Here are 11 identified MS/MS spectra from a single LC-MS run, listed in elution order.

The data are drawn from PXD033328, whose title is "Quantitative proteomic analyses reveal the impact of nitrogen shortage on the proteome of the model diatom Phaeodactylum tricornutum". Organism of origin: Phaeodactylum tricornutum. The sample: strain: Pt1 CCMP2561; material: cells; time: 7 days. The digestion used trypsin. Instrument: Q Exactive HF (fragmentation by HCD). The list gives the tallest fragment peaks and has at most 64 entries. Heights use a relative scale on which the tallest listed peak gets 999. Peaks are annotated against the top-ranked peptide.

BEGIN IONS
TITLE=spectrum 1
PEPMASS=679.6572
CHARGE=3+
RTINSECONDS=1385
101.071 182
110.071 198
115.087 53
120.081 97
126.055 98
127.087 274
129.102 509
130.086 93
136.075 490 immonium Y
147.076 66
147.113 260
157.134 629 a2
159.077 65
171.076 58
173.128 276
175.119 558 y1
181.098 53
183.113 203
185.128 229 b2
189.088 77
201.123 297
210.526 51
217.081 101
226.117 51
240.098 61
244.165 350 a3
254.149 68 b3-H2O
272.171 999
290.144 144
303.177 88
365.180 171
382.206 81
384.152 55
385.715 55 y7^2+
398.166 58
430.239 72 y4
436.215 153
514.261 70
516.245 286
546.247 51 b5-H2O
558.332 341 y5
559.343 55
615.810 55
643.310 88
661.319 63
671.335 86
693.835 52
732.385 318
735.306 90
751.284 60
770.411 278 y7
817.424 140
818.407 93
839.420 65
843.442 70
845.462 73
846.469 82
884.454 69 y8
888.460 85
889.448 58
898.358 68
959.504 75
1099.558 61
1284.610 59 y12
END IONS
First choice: ALSEYSTGEDVNPDKGPTR selected as M+1 - 90%

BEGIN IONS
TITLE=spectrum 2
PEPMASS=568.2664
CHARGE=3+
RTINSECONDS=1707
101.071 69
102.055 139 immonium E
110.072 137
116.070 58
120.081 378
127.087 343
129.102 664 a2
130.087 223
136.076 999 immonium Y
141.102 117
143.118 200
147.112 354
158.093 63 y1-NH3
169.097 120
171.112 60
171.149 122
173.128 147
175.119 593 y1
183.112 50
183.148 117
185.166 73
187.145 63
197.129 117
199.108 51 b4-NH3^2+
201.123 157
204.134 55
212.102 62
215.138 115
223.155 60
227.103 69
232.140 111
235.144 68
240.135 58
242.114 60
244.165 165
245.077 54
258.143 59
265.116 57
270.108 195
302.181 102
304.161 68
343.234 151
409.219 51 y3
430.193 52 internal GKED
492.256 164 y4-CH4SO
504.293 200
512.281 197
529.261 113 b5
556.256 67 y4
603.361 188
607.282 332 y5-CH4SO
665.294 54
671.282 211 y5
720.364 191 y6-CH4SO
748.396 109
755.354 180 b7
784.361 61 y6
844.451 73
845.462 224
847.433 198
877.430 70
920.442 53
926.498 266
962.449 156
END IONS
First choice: VGKEDPEYIDM[Oxidation]AYR selected as M+1 - 99%

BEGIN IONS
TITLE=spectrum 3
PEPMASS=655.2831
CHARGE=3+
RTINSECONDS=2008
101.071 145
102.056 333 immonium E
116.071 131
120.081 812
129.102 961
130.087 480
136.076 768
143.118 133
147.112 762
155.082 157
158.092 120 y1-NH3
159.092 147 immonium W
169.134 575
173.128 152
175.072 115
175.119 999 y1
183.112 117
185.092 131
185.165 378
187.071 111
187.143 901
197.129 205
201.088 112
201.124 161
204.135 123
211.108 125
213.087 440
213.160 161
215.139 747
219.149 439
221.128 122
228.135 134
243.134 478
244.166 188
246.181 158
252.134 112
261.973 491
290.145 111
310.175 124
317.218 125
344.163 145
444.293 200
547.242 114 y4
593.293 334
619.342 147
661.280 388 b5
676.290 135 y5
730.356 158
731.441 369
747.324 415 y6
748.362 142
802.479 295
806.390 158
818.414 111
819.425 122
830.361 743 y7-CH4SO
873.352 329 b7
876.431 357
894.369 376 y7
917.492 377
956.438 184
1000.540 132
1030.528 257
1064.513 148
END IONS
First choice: C[Carbamidomethyl]KDWAPDPVM[Oxidation]AEENER selected as M+1 - 90%

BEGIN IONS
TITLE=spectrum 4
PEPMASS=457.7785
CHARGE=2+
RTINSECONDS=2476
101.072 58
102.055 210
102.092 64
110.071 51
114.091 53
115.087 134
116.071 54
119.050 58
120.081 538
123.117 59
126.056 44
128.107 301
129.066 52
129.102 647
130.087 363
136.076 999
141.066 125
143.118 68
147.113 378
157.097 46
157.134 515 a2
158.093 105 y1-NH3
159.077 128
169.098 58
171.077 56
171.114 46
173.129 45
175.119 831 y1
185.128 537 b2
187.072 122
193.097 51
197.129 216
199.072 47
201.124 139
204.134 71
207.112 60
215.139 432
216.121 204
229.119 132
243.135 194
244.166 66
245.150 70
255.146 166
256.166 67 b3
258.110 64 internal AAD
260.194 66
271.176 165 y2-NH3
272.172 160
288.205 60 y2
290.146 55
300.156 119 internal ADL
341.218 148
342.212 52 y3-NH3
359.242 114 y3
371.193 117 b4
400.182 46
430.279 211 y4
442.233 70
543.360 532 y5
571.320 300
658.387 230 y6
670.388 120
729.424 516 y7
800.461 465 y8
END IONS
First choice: IAADLAAIR selected as M+1 - 99%

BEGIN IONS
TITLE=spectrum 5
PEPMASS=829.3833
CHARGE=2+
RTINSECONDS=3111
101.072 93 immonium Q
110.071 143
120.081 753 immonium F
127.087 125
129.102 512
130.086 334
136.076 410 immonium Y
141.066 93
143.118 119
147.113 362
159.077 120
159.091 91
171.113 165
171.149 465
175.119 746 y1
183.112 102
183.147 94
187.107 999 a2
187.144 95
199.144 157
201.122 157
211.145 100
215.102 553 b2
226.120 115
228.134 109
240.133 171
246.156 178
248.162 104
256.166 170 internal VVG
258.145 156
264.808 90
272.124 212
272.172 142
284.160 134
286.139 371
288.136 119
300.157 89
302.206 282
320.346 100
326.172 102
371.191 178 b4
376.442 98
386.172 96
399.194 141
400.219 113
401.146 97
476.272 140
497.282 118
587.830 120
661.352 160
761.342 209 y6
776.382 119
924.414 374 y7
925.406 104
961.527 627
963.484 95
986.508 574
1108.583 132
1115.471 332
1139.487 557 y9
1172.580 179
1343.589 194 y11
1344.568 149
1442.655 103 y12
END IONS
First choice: DVVGFSQYAQEEER selected as M+1 - 99%

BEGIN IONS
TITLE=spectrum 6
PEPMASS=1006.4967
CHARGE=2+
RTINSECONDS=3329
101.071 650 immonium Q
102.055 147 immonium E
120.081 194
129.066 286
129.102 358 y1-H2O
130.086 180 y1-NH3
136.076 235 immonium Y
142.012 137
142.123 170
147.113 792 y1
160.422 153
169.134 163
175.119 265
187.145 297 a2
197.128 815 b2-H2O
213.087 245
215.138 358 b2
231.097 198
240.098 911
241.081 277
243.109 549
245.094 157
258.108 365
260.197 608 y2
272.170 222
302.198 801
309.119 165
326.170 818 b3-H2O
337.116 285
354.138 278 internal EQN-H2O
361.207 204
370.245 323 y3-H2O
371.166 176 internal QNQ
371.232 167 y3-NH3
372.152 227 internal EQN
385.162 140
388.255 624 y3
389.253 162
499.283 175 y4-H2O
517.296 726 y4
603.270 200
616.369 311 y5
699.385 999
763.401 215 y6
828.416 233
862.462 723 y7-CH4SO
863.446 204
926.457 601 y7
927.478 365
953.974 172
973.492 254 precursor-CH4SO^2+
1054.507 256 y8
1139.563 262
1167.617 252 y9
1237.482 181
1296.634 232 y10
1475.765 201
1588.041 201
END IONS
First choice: LTEQNQELQYM[Oxidation]VEQLK selected as M+2 - 90%; or LTEQN[Deamidated]QELQYM[Oxidation]VEQLK selected as M+1 - 5%
The extra dalton could be deamidation or an isotope peak.

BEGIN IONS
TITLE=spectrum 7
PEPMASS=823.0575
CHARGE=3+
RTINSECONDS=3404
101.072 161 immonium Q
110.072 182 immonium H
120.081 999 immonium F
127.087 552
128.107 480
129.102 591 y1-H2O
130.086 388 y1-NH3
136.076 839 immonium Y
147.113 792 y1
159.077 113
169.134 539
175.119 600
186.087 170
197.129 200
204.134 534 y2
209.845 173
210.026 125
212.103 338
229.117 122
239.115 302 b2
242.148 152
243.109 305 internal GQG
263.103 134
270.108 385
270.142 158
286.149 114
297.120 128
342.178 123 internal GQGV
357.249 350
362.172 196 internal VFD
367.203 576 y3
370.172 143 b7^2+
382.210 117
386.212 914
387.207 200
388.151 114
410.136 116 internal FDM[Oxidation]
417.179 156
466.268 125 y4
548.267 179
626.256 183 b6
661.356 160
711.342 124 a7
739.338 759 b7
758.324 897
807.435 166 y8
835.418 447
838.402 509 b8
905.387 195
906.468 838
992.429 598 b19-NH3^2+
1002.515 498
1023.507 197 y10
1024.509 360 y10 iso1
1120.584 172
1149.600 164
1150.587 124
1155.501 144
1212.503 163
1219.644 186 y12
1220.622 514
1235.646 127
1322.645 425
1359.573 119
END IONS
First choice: THQDSGIVFDM[Oxidation]PVSEGQGVVYGK selected as M+1 - 99%

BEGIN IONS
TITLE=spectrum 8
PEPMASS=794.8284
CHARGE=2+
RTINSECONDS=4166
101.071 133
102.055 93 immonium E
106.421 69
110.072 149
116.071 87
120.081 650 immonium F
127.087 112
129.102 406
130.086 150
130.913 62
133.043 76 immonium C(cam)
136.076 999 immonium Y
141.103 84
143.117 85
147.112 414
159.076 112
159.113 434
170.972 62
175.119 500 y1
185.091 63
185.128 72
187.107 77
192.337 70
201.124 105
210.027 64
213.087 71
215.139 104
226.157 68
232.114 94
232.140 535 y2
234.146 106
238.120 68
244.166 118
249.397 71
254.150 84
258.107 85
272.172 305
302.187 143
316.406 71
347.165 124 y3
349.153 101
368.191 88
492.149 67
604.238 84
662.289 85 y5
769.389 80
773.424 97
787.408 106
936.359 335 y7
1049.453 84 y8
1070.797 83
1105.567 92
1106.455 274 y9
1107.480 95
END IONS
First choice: YN[Deamidated]GFGIC[Carbamidomethyl]NWEDGR - 90%

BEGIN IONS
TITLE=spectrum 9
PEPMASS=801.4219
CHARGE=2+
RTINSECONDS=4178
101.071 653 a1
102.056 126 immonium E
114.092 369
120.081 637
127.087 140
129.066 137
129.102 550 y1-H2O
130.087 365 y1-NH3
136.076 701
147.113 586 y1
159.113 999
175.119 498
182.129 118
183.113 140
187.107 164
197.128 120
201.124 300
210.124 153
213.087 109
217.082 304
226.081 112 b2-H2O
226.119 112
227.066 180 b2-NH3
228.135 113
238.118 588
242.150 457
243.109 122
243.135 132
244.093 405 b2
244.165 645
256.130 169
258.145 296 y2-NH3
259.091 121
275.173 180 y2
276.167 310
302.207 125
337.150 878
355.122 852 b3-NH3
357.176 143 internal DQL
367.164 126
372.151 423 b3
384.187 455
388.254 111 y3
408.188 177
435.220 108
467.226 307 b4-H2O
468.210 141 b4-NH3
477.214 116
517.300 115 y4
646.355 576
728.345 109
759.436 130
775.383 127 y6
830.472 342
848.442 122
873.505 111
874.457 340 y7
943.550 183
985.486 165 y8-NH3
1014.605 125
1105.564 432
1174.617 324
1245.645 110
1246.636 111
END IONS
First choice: QDQLIQVEEELQK selected as M+2 - 99%

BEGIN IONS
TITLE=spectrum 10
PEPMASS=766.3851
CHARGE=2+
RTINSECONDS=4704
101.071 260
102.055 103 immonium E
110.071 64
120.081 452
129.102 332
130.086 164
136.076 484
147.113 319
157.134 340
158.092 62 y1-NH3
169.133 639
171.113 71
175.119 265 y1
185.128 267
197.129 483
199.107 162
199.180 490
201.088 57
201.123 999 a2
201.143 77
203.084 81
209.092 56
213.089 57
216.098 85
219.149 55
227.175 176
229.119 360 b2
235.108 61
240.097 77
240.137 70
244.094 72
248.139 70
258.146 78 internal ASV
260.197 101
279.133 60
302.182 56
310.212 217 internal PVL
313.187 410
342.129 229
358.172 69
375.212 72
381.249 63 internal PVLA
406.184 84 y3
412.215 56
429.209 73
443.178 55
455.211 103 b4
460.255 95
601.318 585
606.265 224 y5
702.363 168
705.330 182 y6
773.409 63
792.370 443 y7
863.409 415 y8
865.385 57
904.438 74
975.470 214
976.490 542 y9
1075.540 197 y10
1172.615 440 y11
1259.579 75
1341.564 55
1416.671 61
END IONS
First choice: DLEPVLASVAEAC[Carbamidomethyl]R selected as M+2 - 99%

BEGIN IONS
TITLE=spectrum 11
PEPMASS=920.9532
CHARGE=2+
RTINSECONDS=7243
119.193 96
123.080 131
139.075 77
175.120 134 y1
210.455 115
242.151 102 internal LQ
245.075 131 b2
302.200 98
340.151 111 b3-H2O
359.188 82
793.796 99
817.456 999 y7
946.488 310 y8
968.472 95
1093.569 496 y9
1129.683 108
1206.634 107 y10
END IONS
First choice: EDLQM[Oxidation]LFEPFGELVR selected as M+2 - 90%